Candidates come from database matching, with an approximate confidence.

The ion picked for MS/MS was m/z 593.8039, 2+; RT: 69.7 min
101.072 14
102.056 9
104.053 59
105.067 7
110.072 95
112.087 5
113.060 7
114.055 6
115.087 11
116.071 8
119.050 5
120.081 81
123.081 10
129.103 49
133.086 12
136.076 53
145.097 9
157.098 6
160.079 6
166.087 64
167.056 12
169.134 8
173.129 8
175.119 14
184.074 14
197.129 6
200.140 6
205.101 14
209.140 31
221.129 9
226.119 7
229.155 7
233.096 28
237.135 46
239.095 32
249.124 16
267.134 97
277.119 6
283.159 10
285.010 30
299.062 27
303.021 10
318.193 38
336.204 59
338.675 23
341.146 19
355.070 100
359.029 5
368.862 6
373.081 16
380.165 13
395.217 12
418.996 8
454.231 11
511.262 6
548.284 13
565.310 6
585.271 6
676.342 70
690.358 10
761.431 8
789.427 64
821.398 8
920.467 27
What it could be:
1. HVVPDQLMTF (99%)
Modifications: none | Calculated monoisotopic mass: 1185.5852 Da | Mass error: +6.8 ppm | Matched intensity: 63% | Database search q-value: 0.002 | Source protein: Macrophage migration inhibitory factor (Mif, P34884) | Residues: 41-50 | Species: Mus musculus
Fragment ions: y1 166.087 | y2 267.134 | y4 511.262 | b2 237.135 | b3 336.204 | b5 548.284 | b6 676.342 | b6²⁺ 338.675 | b7 789.427 | b7²⁺ 395.217 | b8 920.467 | y2-H2O 249.124 | y3-H2O 380.165 | b3-H2O 318.193 | a2 209.140 | a7 761.431 | VP-CO internal 169.134 | VP internal 197.129 | MT-CO internal 205.101 | MT internal 233.096 | PDQ internal 341.146 | PDQL internal 454.231 | PDQLM internal 585.271 | immonium Q 101.072 | immonium M 104.053 | immonium H 110.072 | immonium F 120.081

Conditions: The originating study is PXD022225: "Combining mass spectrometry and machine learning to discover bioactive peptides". Taxon: Mus musculus. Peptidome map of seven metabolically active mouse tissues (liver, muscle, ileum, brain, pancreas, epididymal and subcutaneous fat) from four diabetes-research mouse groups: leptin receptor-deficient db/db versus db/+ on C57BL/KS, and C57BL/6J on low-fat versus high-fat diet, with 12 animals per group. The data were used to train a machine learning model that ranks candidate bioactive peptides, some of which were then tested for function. Sample conditions: material: brain; strain: C57BL/KS; genotype: Lepr db/+; health: lean control; time: age 15 weeks. Proteolytic digestion was not part of the sample preparation. Ion dissociation was performed by HCD.